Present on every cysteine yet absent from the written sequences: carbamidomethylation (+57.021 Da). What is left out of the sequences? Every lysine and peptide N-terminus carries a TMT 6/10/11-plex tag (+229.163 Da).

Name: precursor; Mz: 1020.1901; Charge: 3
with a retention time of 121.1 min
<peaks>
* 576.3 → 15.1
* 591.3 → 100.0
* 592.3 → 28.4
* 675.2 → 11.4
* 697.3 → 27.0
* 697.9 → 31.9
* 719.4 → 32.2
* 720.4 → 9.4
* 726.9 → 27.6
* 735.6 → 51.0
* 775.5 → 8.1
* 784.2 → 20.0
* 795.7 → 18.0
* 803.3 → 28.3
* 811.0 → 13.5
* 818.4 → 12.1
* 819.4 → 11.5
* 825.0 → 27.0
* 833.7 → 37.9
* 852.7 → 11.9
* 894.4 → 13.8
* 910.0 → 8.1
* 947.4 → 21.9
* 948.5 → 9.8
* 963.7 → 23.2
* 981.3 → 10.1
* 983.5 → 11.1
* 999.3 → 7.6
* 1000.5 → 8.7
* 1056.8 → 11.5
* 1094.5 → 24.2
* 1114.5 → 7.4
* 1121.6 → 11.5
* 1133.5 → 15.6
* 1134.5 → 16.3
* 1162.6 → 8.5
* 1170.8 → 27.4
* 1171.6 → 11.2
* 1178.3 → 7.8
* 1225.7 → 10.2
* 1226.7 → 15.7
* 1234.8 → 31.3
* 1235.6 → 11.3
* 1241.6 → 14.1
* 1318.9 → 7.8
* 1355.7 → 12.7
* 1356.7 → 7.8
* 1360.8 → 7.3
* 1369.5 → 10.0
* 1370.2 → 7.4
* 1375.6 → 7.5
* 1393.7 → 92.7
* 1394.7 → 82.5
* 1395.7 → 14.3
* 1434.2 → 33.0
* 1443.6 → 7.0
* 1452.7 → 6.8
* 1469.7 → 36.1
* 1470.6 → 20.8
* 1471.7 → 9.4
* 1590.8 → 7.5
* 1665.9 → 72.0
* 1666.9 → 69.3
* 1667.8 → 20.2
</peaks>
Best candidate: AYYN(-17.03)GISLFNNPVPYWEVQPATFR
Conf.: 0.65
Observed mass: 3057.548 Da
Peak labels: 591.3 [y5]; 592.3 [y5 iso1]; 697.3 [y11++]; 719.4 [y6]; 720.4 [y6 iso1]; 784.2 [b12++]; 795.7 [y13++]; 818.4 [y7]; 833.7 [b13++]; 852.7 [y14++]; 894.4 [b6]; 947.4 [y8]; 948.5 [y8 iso1]; 963.7 [b15++]; 981.3 [b7]; 983.5 [y16++]; 1056.8 [b16++]; 1094.5 [b8]; 1133.5 [y9]; 1170.8 [b18++]; 1225.7 [b19-H2O++]; 1234.8 [b19++]; 1241.6 [b9]; 1318.9 [b21++]; 1355.7 [b10]; 1356.7 [b10 iso1]; 1375.6 [y11-H2O]; 1393.7 [y11]; 1394.7 [y11 iso1]; 1452.7 [b11-NH3]; 1469.7 [b11]; 1470.6 [b11 iso1]; 1665.9 [b13]; 1666.9 [b13 iso1]

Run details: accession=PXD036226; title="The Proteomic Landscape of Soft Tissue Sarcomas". organism=Homo sapiens. Sample details: material: formalin-fixed paraffin-embedded tumour tissue; clinical group: soft tissue sarcoma; mixed: 10 sarcoma patient samples plus pooled reference; fraction: high-pH fraction 04. Enzymatic digestion was performed using trypsin. Fragmentation was carried out by CID, with Orbitrap Fusion Lumos as the instrument. Fragment masses are of low resolution, good to about 0.5 m/z.